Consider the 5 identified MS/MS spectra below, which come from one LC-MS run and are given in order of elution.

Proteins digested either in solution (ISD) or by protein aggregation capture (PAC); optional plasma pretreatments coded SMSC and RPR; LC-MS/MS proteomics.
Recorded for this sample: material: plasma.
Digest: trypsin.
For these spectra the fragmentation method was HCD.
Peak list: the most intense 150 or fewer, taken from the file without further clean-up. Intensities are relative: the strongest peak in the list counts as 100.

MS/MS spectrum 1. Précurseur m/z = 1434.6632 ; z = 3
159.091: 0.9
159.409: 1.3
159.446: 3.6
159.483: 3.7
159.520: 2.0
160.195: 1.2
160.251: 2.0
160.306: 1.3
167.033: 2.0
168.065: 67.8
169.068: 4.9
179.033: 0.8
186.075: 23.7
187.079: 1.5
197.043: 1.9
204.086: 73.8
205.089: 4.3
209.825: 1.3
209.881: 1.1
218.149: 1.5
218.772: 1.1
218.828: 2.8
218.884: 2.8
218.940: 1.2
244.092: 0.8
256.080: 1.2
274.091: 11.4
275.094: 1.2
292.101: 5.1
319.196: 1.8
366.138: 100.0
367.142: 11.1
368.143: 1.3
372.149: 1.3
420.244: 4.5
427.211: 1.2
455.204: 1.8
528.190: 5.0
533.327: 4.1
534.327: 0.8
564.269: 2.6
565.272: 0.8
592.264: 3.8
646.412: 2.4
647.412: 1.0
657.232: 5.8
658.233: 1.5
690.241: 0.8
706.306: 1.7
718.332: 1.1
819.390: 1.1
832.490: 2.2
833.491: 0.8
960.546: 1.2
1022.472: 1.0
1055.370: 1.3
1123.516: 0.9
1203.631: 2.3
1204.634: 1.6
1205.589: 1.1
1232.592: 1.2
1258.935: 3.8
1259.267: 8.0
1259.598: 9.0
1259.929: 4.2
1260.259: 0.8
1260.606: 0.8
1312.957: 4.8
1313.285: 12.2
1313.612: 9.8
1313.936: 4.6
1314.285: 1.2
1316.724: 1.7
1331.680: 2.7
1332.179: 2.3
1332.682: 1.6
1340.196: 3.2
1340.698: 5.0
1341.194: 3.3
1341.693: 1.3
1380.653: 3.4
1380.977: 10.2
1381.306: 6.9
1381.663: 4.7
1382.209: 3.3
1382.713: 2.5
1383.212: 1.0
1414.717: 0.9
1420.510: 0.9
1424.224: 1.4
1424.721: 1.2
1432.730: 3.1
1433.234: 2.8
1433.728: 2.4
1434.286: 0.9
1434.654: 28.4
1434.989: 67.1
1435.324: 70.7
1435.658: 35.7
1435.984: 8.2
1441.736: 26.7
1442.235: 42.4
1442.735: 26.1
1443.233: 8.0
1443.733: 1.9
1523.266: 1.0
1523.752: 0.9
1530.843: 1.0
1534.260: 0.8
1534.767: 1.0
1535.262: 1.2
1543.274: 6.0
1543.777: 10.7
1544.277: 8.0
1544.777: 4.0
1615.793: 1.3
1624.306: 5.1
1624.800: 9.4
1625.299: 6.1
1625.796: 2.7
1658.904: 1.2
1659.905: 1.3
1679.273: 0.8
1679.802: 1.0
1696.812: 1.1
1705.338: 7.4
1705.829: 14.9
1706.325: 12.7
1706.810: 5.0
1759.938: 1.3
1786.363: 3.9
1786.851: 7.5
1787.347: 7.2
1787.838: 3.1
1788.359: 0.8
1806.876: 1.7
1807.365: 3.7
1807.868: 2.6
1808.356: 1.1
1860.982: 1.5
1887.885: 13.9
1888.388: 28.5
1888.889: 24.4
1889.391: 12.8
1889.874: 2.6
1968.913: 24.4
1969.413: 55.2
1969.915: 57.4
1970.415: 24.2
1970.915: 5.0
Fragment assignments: ox HexHexNAc = 366.138 | ox HexNAc = 204.086 | parent³⁺ 13C2 = 1435.324 | ox HexNAc-2H2O = 168.065 | parent³⁺ 13C = 1434.989 | Y1²⁺ 13C = 1442.235 | parent³⁺ 13C3 = 1435.658 | parent³⁺ = 1434.654 | Y1²⁺ = 1441.736 | Y1²⁺ 13C2 = 1442.735 | ox HexNAc-H2O = 186.075 | Y4²⁺ 13C = 1705.829 | Y4²⁺ 13C2 = 1706.325 | ox HexHexNAc 13C = 367.142 | Y2²⁺ 13C = 1543.777 | Y3²⁺ 13C = 1624.800 | Y2²⁺ 13C2 = 1544.277 | Y1²⁺ 13C3 = 1443.233 | Y5²⁺ 13C = 1786.851 | Y4²⁺ = 1705.338 | Y5²⁺ 13C2 = 1787.347 | Y3²⁺ 13C2 = 1625.299 | Y2²⁺ = 1543.274 | Y3²⁺ = 1624.306 | ox Hex2HexNAc = 528.190 | Y0²⁺ 13C = 1340.698 | ox HexNAc-2H2O 13C = 169.068 | y_4 = 420.244 | ox HexNAc 13C = 205.089 | y_5 = 533.327 | Y2²⁺ 13C3 = 1544.777 | Y5²⁺ = 1786.363 | b_5 = 592.264 | Y0²⁺ 13C2 = 1341.194 | Y0²⁺ = 1340.196 | Y5²⁺ 13C3 = 1787.838 | Y3²⁺ 13C3 = 1625.796 | a_5 = 564.269 | y_6 = 646.412 | y_10 = 1203.631 | y_7 = 832.490 | y_3 = 319.196 | b_4 = 455.204 | y_11 = 1316.724 | b_6 = 706.306 | y_10 13C = 1204.634 | y_17 = 1860.982 | ox HexNAc-H2O 13C = 187.079 | y_2 = 218.149 | ox HexHexNAc 13C2 = 368.143 | Y0²⁺ 13C3 = 1341.693 | y_16 = 1759.938 | y_15 13C = 1659.905 | internal-NEQ = 372.149 | y_8 = 960.546 | a_4 = 427.211 | y_15 = 1658.904 | b_7 = 819.390 | y_6 13C = 647.412 | y_5 13C = 534.327 | internal-NE = 244.092 | y_7 13C = 833.491 | a_5 13C = 565.272
Peptide call: MVSHHNLTTGATLINEQWLLTTAK, glycosylated (about 1623 Da of glycan, composition uncertain)
Est. probability: 0.90

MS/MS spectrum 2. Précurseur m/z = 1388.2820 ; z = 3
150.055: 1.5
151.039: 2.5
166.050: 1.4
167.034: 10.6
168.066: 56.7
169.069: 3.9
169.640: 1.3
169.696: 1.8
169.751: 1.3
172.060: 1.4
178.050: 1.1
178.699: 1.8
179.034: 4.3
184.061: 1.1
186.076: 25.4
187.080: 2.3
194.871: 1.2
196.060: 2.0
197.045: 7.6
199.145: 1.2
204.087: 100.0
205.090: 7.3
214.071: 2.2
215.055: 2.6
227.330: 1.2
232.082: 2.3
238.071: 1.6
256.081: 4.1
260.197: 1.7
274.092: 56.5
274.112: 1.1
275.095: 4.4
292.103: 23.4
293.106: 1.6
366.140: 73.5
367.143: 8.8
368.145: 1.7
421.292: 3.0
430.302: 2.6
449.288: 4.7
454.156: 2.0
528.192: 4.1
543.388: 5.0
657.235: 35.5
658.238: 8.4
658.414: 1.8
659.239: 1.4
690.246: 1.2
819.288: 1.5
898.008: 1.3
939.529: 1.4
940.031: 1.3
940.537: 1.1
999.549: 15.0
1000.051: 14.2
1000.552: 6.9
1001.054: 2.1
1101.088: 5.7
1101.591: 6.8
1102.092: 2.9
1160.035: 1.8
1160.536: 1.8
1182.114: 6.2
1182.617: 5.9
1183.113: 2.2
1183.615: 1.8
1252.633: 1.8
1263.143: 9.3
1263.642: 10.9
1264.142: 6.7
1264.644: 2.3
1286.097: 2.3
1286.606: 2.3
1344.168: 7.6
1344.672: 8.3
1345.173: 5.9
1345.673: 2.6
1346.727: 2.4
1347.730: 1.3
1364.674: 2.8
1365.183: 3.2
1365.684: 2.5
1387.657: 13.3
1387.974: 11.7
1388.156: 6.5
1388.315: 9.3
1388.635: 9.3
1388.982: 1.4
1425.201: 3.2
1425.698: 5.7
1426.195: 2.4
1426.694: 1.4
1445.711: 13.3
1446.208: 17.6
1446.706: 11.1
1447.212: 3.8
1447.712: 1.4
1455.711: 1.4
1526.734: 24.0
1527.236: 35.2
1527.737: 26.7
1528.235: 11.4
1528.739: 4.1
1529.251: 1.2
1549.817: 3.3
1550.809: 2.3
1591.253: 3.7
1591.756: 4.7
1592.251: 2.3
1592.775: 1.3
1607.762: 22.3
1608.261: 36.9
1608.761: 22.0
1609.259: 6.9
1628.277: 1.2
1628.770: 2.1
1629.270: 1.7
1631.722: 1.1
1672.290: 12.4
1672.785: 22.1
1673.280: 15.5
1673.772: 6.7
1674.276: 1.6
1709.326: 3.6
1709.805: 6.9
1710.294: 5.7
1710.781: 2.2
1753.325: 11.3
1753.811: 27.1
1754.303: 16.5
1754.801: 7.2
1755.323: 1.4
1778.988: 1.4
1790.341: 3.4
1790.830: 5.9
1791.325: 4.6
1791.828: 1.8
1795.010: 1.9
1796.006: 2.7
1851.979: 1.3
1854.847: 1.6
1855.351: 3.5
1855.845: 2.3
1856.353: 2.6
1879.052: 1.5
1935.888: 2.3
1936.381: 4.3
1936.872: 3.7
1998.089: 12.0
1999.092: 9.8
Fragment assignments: ox HexNAc = 204.087 | ox HexHexNAc = 366.140 | ox HexNAc-2H2O = 168.066 | ox NeuAc-H2O = 274.092 | ox HexHexNAcNeuAc = 657.235 | ox HexNAc-H2O = 186.076 | ox NeuAc = 292.103 | Y1²⁺ = 999.549 | Y1²⁺ 13C = 1000.051 | Y1 = 1998.089 | Y4²⁺ 13C = 1263.642 | Y1 13C = 1999.092 | Y4²⁺ = 1263.143 | ox HexHexNAc 13C = 367.143 | ox HexHexNAcNeuAc 13C = 658.238 | Y5²⁺ 13C = 1344.672 | Y5²⁺ = 1344.168 | ox HexNAc 13C = 205.090 | Y1²⁺ 13C2 = 1000.552 | Y2²⁺ 13C = 1101.591 | Y4²⁺ 13C2 = 1264.142 | Y3²⁺ = 1182.114 | Y5²⁺ 13C2 = 1345.173 | Y3²⁺ 13C = 1182.617 | Y2²⁺ = 1101.088 | y_5 = 543.388 | b_4 = 449.288 | ox NeuAc-H2O 13C = 275.095 | ox Hex2HexNAc = 528.192 | ox HexNAc-2H2O 13C = 169.069 | a_4 = 421.292 | Y2²⁺ 13C2 = 1102.092 | Y0 13C = 1796.006 | y_4 = 430.302 | Y5²⁺ 13C3 = 1345.673 | y_12 = 1346.727 | Y4²⁺ 13C3 = 1264.644 | ox HexNAc-H2O 13C = 187.080 | Y3²⁺ 13C2 = 1183.113 | Y1²⁺ 13C3 = 1001.054 | Y0 = 1795.010 | y_6 = 658.414 | b_11 = 1252.633 | Y3²⁺ 13C3 = 1183.615 | y_2 = 260.197 | ox HexHexNAc 13C2 = 368.145 | ox NeuAc 13C = 293.106 | ox HexHexNAcNeuAc 13C2 = 659.239 | Y0²⁺ = 898.008 | y_12 13C = 1347.730 | b_2 = 199.145
Peptide call: VVLHPN(+2366.83)YSQVDIGLIK with an M+1 precursor
Est. probability: 0.90
Modified residues: an N-glycan of composition HexNAc4Hex6NeuAc2 on N6
Elemental formula: C173H281N27O89
Cleavages seen: 6 of 15

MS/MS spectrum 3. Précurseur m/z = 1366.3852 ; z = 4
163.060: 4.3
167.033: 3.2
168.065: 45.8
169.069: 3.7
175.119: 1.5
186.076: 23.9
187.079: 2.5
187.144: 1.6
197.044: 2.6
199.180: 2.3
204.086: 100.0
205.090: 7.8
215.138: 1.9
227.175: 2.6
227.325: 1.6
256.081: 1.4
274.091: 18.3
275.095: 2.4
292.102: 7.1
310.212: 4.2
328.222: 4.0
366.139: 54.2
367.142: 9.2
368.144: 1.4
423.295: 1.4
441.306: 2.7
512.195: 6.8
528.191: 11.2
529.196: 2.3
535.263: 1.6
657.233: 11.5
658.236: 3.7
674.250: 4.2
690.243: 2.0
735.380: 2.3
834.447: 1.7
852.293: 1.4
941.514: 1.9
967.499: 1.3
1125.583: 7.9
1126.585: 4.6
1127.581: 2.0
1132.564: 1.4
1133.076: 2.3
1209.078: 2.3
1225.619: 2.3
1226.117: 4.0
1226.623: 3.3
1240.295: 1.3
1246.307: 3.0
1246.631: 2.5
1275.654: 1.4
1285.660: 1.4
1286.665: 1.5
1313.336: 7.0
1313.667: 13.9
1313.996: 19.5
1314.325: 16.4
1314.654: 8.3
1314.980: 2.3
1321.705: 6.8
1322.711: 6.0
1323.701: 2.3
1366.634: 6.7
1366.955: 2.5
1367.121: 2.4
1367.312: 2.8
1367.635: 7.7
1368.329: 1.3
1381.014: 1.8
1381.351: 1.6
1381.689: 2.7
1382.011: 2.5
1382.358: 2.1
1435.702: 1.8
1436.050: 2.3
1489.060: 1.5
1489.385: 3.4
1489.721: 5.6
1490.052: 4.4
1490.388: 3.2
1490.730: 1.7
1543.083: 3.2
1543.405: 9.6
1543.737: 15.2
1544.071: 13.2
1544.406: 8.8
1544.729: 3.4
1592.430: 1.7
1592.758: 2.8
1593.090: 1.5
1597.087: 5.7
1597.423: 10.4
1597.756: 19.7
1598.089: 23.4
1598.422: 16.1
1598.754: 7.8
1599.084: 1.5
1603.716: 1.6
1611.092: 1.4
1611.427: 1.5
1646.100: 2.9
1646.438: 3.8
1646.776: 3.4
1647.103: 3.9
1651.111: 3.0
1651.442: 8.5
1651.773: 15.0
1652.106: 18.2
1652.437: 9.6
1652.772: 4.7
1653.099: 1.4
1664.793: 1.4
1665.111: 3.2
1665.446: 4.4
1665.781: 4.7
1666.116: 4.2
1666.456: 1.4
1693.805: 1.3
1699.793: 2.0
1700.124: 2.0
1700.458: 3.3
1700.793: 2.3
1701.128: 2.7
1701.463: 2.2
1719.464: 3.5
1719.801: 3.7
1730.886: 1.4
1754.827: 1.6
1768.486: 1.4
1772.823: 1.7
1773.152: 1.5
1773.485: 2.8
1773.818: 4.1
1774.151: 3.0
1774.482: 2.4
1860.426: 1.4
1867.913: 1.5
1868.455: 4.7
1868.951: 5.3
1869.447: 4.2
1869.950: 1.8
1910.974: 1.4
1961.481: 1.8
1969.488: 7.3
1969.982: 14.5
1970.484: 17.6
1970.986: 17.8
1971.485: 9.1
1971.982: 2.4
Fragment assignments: ox HexNAc = 204.086 | ox HexHexNAc = 366.139 | ox HexNAc-2H2O = 168.065 | ox HexNAc-H2O = 186.076 | Y1³⁺ 13C2 = 1313.996 | Y1²⁺ 13C3 = 1970.986 | Y1²⁺ 13C2 = 1970.484 | Y1³⁺ 13C3 = 1314.325 | Y5³⁺ 13C2 = 1543.737 | Y1²⁺ 13C = 1969.982 | Y1³⁺ 13C = 1313.667 | Y5³⁺ 13C3 = 1544.071 | ox Hex2HexNAc = 528.191 | Y5³⁺ 13C = 1543.405 | ox HexHexNAc 13C = 367.142 | y_10 = 1125.583 | ox HexNAc 13C = 205.090 | Y1²⁺ = 1969.488 | Y1³⁺ = 1313.336 | ox HexHexNAcFuc = 512.195 | y_12 = 1321.705 | y_12 13C = 1322.711 | Y4³⁺ 13C2 = 1489.721 | y_10 13C = 1126.585 | Y4³⁺ 13C3 = 1490.052 | b_3-H2O = 310.212 | b_3 = 328.222 | y_22²⁺ 13C = 1226.117 | ox HexNAc-2H2O 13C = 169.069 | Y4³⁺ 13C = 1489.385 | y_22²⁺ 13C2 = 1226.623 | Y5³⁺ = 1543.083 | b_4 = 441.306 | Y2³⁺ 13C2 = 1381.689 | b_2 = 227.175 | ox HexNAc-H2O 13C = 187.079 | y_6 = 735.380 | ox Hex2HexNAc 13C = 529.196 | a_2 = 199.180 | y_22²⁺ = 1225.619 | y_10 13C2 = 1127.581 | internal-IT = 215.138 | b_8 = 941.514 | Y2³⁺ = 1381.014 | y_7 = 834.447 | Y2³⁺ 13C = 1381.351 | y_4 = 535.263 | internal-IT-CO = 187.144 | y_1 = 175.119 | b_11 13C = 1286.665 | Y4³⁺ = 1489.060 | b_4-H2O = 423.295 | b_11 = 1285.660 | y_20²⁺ = 1132.564 | ox HexHexNAc 13C2 = 368.144 | y_17²⁺ = 967.499
Peptide call: IITILEEEMNVSVC(+57.02)GLYTYGKPVPGHVTVSIC(+57.02)R, glycosylated (about 1728 Da of glycan, composition uncertain)
Est. probability: 0.90

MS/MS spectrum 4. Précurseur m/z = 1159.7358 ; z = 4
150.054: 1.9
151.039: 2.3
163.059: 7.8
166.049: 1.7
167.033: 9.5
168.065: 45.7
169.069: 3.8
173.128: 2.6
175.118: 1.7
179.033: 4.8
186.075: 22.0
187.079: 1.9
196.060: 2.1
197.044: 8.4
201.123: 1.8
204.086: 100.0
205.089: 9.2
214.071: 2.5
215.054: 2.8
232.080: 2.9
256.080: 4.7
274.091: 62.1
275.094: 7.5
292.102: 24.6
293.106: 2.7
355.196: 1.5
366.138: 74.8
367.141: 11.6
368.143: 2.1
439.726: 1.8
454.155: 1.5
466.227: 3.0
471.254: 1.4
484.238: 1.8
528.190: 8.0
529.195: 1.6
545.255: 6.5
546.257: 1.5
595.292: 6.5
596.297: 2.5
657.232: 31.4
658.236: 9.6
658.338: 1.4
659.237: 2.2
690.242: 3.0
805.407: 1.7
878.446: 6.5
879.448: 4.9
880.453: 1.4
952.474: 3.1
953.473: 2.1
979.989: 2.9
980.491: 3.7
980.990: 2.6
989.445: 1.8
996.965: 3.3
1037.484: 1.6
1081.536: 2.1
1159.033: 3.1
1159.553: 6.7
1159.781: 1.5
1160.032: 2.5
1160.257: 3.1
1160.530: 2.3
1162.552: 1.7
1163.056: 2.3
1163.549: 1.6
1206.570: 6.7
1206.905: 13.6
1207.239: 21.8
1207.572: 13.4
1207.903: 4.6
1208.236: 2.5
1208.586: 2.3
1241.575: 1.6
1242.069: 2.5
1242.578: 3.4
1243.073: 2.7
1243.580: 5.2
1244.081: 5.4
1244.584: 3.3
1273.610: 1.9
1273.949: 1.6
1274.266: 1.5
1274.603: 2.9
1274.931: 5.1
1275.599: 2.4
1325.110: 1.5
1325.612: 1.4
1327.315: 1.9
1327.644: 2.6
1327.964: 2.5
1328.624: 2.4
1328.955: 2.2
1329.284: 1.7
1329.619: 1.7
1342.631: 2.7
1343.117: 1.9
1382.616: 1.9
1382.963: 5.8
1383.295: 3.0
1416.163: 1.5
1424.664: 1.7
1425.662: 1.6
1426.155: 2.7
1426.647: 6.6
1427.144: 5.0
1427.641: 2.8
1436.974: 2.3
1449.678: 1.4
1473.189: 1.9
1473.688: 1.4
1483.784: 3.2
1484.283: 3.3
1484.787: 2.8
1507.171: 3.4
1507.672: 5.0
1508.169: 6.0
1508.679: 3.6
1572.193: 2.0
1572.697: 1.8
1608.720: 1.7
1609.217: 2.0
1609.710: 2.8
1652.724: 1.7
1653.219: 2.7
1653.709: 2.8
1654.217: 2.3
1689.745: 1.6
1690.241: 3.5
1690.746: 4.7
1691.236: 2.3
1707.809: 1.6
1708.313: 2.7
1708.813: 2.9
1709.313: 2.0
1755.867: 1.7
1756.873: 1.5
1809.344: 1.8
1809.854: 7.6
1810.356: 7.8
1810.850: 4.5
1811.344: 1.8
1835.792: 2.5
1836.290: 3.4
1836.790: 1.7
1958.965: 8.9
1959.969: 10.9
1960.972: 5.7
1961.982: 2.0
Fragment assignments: ox HexNAc = 204.086 | ox HexHexNAc = 366.138 | ox HexNAc-2H2O = 168.065 | ox HexNAc-H2O = 186.075 | ox HexHexNAc 13C = 367.141 | Y1 13C = 1959.969 | ox HexNAc 13C = 205.089 | Y1 = 1958.965 | ox Hex2HexNAc = 528.190 | Y0²⁺ = 878.446 | y_5 = 545.255 | Y1 13C2 = 1960.972 | Y4²⁺ 13C = 1244.081 | Y4²⁺ = 1243.580 | ox HexNAc-2H2O 13C = 169.069 | Y1²⁺ 13C = 980.491 | Y4²⁺ 13C2 = 1244.584 | y_8 = 952.474 | Y1²⁺ = 979.989 | Y1²⁺ 13C2 = 980.990 | Y3²⁺ 13C = 1163.056 | ox HexHexNAc 13C2 = 368.143 | b_10-NH3 = 1081.536 | y_8 13C = 953.473 | Y1 13C3 = 1961.982 | ox HexNAc-H2O 13C = 187.079 | Y0⁴⁺ = 439.726 | y_7 = 805.407 | Y0 = 1755.867 | Y3²⁺ = 1162.552 | ox Hex2HexNAc 13C = 529.195 | Y3²⁺ 13C2 = 1163.549 | Y0 13C = 1756.873 | y_5 13C = 546.257 | y_6 = 658.338
Peptide call: YLGNATAIFFLPDEGK with an N-glycan of about 2880 Da, composition not settled
Est. probability: 0.90

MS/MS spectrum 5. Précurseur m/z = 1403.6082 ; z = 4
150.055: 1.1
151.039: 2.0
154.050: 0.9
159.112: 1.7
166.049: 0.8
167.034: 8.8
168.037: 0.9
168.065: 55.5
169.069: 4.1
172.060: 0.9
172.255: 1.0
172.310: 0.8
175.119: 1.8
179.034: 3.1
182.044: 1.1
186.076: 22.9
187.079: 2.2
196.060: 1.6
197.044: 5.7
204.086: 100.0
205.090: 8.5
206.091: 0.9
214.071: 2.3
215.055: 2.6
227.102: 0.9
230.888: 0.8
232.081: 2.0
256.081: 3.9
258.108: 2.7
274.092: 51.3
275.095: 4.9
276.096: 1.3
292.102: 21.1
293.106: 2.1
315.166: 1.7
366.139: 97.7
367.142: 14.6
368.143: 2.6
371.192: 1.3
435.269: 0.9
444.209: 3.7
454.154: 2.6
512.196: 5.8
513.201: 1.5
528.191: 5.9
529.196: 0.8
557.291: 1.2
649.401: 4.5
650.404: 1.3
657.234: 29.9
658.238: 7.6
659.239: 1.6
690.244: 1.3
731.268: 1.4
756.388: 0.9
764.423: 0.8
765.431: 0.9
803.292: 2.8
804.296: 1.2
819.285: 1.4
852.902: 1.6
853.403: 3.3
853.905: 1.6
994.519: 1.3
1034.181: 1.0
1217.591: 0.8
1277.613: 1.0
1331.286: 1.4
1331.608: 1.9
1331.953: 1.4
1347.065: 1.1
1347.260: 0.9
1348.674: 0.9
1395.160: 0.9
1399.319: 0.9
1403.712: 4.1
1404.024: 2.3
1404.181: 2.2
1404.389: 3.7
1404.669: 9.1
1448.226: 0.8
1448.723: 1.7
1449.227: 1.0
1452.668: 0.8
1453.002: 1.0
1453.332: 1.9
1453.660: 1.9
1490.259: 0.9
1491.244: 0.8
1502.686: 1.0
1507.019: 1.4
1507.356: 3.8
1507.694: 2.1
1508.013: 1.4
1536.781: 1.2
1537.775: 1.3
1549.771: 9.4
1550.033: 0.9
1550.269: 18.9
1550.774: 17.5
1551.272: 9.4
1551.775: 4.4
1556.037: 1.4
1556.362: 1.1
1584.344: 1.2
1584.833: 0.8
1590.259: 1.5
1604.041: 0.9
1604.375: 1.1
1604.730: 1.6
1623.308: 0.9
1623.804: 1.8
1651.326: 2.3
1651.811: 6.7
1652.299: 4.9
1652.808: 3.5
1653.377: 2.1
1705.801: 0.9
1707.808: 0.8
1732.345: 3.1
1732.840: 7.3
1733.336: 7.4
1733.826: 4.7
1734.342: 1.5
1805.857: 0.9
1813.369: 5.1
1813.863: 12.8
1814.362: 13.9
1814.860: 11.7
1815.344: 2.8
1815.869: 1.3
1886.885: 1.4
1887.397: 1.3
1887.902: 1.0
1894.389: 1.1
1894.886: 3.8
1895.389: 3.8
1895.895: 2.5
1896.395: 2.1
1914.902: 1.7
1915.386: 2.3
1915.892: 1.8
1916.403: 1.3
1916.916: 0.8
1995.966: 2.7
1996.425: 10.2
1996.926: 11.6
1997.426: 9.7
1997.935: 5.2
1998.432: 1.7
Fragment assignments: ox HexNAc = 204.086 | ox HexHexNAc = 366.139 | ox HexNAc-2H2O = 168.065 | ox NeuAc-H2O = 274.092 | ox HexHexNAcNeuAc = 657.234 | ox HexNAc-H2O = 186.076 | ox NeuAc = 292.102 | Y1²⁺ 13C = 1550.269 | Y1²⁺ 13C2 = 1550.774 | ox HexHexNAc 13C = 367.142 | Y4²⁺ 13C2 = 1814.362 | Y4²⁺ 13C = 1813.863 | Y4²⁺ 13C3 = 1814.860 | Y1²⁺ 13C3 = 1551.272 | Y1²⁺ = 1549.771 | ox HexNAc 13C = 205.090 | ox HexHexNAcNeuAc 13C = 658.238 | Y3²⁺ 13C2 = 1733.336 | Y3²⁺ 13C = 1732.840 | ox Hex2HexNAc = 528.191 | ox HexHexNAcFuc = 512.196 | Y4²⁺ = 1813.369 | ox NeuAc-H2O 13C = 275.095 | Y3²⁺ 13C3 = 1733.826 | y_5 = 649.401 | ox HexNAc-2H2O 13C = 169.069 | Y5²⁺ 13C = 1894.886 | Y5²⁺ 13C2 = 1895.389 | b_4 = 444.209 | Y3²⁺ = 1732.345 | internal-QE = 258.108 | ox HexHexNAc 13C2 = 368.143 | Y5²⁺ 13C3 = 1895.895 | ox HexNAc-H2O 13C = 187.079 | ox NeuAc 13C = 293.106 | y_1 = 175.119 | b_3 = 315.166 | a_2 = 159.112 | ox HexHexNAcNeuAc 13C2 = 659.239 | ox HexHexNAcFuc 13C = 513.201 | internal-QEI = 371.192 | y_8 = 994.519 | y_5 13C = 650.404 | ox NeuAc-H2O 13C2 = 276.096 | b_5 = 557.291 | Y5²⁺ = 1894.389 | ox HexNAc 13C2 = 206.091 | ox Hex2HexNAc 13C = 529.196
Peptide call: SVQEIQATFFYFTPN(+2715.96)KTEDTIFLR
Est. probability: 0.90
Modified residues: an N-glycan of composition HexNAc5Hex6Fuc1NeuAc2 on N15
Elemental formula: C239H368N38O115
Precursor mass error: -1.4 ppm
Cleavages seen: 6 of 23